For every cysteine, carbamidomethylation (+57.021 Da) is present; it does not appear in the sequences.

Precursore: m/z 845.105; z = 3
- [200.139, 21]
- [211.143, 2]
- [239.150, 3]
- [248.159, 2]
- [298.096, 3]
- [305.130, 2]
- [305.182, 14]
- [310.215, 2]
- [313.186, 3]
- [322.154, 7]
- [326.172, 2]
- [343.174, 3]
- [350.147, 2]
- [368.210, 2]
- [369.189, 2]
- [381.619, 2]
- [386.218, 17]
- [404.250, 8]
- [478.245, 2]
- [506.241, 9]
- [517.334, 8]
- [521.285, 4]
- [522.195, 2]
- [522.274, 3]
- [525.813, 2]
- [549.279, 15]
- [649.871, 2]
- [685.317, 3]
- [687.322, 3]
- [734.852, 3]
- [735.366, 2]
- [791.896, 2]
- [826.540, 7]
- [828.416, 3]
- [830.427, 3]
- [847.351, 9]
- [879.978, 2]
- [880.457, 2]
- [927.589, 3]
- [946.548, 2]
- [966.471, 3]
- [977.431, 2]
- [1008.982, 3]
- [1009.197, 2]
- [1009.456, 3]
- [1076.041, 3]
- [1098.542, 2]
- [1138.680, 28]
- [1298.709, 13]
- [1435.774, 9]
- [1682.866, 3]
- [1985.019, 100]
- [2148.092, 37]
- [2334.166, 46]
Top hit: AKWYPEVSHHCPNTPIVLVGTK
How sure: firm
Mods: only the fixed ones | Monoisotopic mass: 2532.2947 Da | Intensity explained: 84% | Bond coverage: 14 of 21 | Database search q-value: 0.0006 | Measured neutral mass: 2532.293 Da
Explained peaks:
- 1985.019: y18+
- 2334.166: y20+
- 2148.092: y19+
- 1138.680: y11+
- 200.139: b2+
- 386.218: b3+
- 549.279: b4+
- 305.182: y3+
- 1298.709: y12+
- 1435.774: y13+
- 517.334: y5+
- 404.250: y4+
- 322.154: int WY-CO
- 826.540: y8+
- 521.285: a4+
- 830.427: y15++
- 298.096: int HC
- 927.589: y9+
- 687.322: int PEVSHH
- 1008.982: b17++
- 368.210: b3-H2O+
- 879.978: y16++
- 248.159: y2+
- 326.172: int PEV
- 369.189: b3-NH3+
- 350.147: int WY
- 1098.542: b9+
- 310.215: int PIV
- 478.245: int KWY
- 211.143: int PI

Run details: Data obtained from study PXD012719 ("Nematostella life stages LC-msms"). The sample was taken from Nematostella vectensis. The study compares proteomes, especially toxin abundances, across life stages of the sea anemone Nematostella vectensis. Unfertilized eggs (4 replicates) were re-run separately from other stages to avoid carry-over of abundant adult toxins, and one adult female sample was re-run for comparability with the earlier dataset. Protease for the digest: trypsin. The spectra were recorded on Q Exactive. Fragments with a clear isotope pattern were recalculated as singly charged ions.